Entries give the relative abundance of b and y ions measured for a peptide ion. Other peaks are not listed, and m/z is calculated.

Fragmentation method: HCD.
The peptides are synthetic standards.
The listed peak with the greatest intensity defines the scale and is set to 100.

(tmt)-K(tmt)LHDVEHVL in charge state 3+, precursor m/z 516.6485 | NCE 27
132.102; 1.6 = y1,
231.170; 16.1 = y2,
368.229; 3.2 = y3,
419.289; 1.6 = b3++,
476.803; 16.1 = b4++,
526.337; 8.1 = b5++,
590.858; 74.2 = b6++,
596.340; 1.6 = y5,
659.388; 100.0 = b7++,
708.922; 3.2 = b8++

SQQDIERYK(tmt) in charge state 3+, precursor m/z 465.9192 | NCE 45
216.098; 34.0 = b2,
348.224; 24.0 = y3++,
376.276; 100.0 = y1,
412.745; 25.0 = y4++,
469.287; 43.0 = y5++,
526.801; 17.0 = y6++,
539.339; 69.0 = y2,
590.830; 6.0 = y7++

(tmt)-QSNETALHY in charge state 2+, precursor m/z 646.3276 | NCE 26
319.140; 44.0 = y2,
358.229; 2.0 = b1,
432.224; 6.0 = y3,
503.261; 2.0 = y4,
555.791; 54.0 = b8++,
559.304; 1.0 = b3,
604.309; 3.0 = y5,
688.346; 6.0 = b4,
789.394; 8.0 = b5,
860.431; 44.0 = b6,
934.427; 2.0 = y8,
973.515; 100.0 = b7

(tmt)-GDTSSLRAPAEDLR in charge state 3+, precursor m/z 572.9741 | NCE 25
175.119; 2.0 = y1,
288.203; 53.0 = y2,
402.219; 3.0 = b2,
403.230; 1.0 = y3,
473.761; 2.0 = b7++,
509.280; 1.0 = b8++,
657.846; 3.0 = b11++,
658.352; 7.0 = y12++,
700.362; 2.0 = y6,
715.360; 100.0 = b12++,
715.865; 65.0 = y13++,
771.400; 1.0 = y7,
771.902; 3.0 = b13++

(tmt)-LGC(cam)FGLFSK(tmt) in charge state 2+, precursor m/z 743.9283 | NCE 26
343.254; 100.0 = b1,
376.276; 38.0 = y1,
400.276; 27.0 = b2,
463.308; 57.0 = y2,
560.306; 42.0 = b3,
610.376; 56.0 = y3,
707.375; 42.0 = b4,
723.460; 19.0 = y4,
764.396; 25.0 = b5,
780.482; 67.0 = y5,
877.480; 50.0 = b6,
927.550; 38.0 = y6,
1024.549; 35.0 = b7,
1087.581; 20.0 = y7,
1111.581; 22.0 = b8,
1144.602; 91.0 = y8

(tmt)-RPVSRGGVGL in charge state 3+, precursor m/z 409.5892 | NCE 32
132.102; 83.3 = y1,
189.123; 100.0 = y2,
193.639; 59.5 = b1++,
386.271; 11.9 = b1,
413.266; 4.8 = b5++,
421.248; 11.9 = y9++,
441.777; 2.4 = b6++,
470.288; 11.9 = b7++,
519.822; 7.1 = b8++,
548.333; 23.8 = b9++,
558.336; 4.8 = y6,
645.368; 16.7 = y7,
744.436; 2.4 = y8,
841.489; 26.2 = y9

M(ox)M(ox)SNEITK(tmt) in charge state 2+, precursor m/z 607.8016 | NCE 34
295.078; 35.0 = b2,
376.276; 32.0 = y1,
382.110; 7.0 = b3,
477.323; 100.0 = y2,
496.153; 4.0 = b4,
534.284; 1.0 = y7++,
590.407; 50.0 = y3,
625.196; 12.0 = b5,
719.450; 22.0 = y4,
738.280; 2.0 = b6,
833.493; 21.0 = y5,
920.525; 38.0 = y6